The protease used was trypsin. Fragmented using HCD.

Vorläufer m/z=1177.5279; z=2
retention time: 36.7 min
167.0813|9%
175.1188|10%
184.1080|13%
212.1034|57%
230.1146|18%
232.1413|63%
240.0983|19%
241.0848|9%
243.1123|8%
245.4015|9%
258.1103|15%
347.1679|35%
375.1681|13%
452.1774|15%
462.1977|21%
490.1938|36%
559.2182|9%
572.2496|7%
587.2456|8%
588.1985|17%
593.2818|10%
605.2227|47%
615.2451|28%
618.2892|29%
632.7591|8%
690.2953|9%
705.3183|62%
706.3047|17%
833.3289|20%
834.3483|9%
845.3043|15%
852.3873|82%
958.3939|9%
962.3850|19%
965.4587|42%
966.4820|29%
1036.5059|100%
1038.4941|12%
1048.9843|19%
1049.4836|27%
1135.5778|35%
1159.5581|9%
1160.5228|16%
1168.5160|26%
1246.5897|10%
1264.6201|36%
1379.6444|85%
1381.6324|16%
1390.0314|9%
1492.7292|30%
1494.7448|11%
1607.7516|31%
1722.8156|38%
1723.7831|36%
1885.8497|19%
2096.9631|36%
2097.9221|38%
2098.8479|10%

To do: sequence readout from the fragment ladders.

With a charge of 2+, the precursor at m/z 1177.5279 amounts to 2353.041 Da as a neutral molecule.

y ions, from the C-terminus, starting at water plus a proton (19.018):
y1 175.1188: +156.1010 = R
y2 232.1413: +57.0225 = G
y3 347.1679: +115.0266 = D
y4 462.1977: +115.0298 = D
y? 618.2892: +156.0915 = a gap that fits R, or G + V (order open)
y? 705.3183: +87.0291 = S
y? 852.3873: +147.0690 = F
y? 965.4587: +113.0714 = L/I
y? 1036.5059: +71.0472 = A
y? 1135.5778: +99.0719 = V
y? 1264.6201: +129.0423 = E
y? 1379.6444: +115.0243 = D
y? 1492.7292: +113.0848 = L/I
y? 1607.7516: +115.0224 = D
y? 1885.8497: +278.0981 = a gap that fits D + Y, or F + M (order open)
y? 2096.9631: +211.1134 = a gap that fits N + P (order open)
Interval from the last y ion to the full peptide (MH+): 257.09 = a gap that fits C(+57.02) + P, or E + Q (order open)

These singly charged ions give only part of the sequence: <gap 257.09><gap 211.1134><gap 278.0981>DLDEVALFS<gap 156.0915>DDGR. Each L may be isoleucine.

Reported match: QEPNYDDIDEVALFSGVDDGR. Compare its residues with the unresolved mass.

257.09 = QE (calculated 257.101)
211.1134 = PN (calculated 211.096)
278.0981 = YD (calculated 278.090)
156.0915 = GV (calculated 156.090)
Calculated mass 2353.035 Da; observed 2353.041 Da.

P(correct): 99%
Peak labels: [(175.1188, "y1"), (184.1080, "internal-PN-CO"), (212.1034, "internal-PN"), (230.1146, "a2"), (232.1413, "y2"), (240.0983, "b2-H2O"), (241.0848, "b2-NH3"), (258.1103, "b2"), (347.1679, "y3"), (375.1681, "internal-PNY"), (452.1774, "b4-NH3"), (462.1977, "y4"), (490.1938, "internal-PNYD"), (605.2227, "internal-PNYDD"), (615.2451, "b5-NH3"), (618.2892, "y6"), (705.3183, "y7"), (845.3043, "b7-NH3"), (852.3873, "y8"), (958.3939, "b8-NH3"), (965.4587, "y9"), (1036.5059, "y10"), (1048.9843, "y19(2+)"), (1049.4836, "y19(2+) iso1"), (1135.5778, "y11"), (1168.5160, "parent-H2O(2+)"), (1246.5897, "y12-H2O"), (1264.6201, "y12"), (1379.6444, "y13"), (1492.7292, "y14"), (1607.7516, "y15"), (1722.8156, "y16"), (1885.8497, "y17"), (2096.9631, "y19")]